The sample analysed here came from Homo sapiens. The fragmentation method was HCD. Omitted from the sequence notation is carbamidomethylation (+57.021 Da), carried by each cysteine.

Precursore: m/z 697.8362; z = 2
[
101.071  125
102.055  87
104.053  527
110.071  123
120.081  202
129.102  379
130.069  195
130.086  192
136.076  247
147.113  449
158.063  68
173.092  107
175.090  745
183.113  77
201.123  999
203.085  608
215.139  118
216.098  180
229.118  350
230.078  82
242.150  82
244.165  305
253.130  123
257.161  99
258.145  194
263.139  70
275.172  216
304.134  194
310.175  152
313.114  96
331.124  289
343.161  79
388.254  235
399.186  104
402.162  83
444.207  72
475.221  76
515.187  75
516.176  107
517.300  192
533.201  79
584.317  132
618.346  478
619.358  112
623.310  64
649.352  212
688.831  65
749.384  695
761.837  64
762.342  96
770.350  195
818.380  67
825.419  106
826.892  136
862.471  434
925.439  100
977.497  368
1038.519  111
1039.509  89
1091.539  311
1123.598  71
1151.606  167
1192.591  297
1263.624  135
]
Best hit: MATNDLMTELQK
Confidence: near certain
Formula: C57H99N15O21S2 | Monoisotopic mass: 1393.6581 Da | Precursor mass error: -0.2 ppm | Backbone bonds with an ion: 11 of 11 | Protein match: Cullin-associated NEDD8-dissociated protein 1 (CAND1, Q86VP6) | Residues: 25-36 | Measured neutral mass: 1393.658 Da
Peak assignments:
internal DL-CO	201.123
a2+	175.090
y6+	749.384
b2+	203.085
Imm-M	104.053
y5+	618.346
y1+	147.113
y7+	862.471
y1-H2O+	129.102
y8+	977.497
internal DL	229.118
y9+	1091.539
y10+	1192.591
internal TND	331.124
y3+	388.254
y2+	275.172
y2-NH3+	258.145
b3+	304.134
y1-NH3+	130.086
y4+	517.300
internal TN	216.098
y11+	1263.624
Imm-Q	101.071
b5-NH3+	516.176
internal AT	173.092
y2-H2O+	257.161
internal TND-H2O	313.114
Imm-E	102.055
internal ATND	402.162
internal ND	230.078
internal LQ	242.150
b5+	533.201
internal NDL	343.161
internal LMTE	475.221
b5-H2O+	515.187
internal TNDL	444.207
p-H2O++	688.831
y11-H2O++	623.310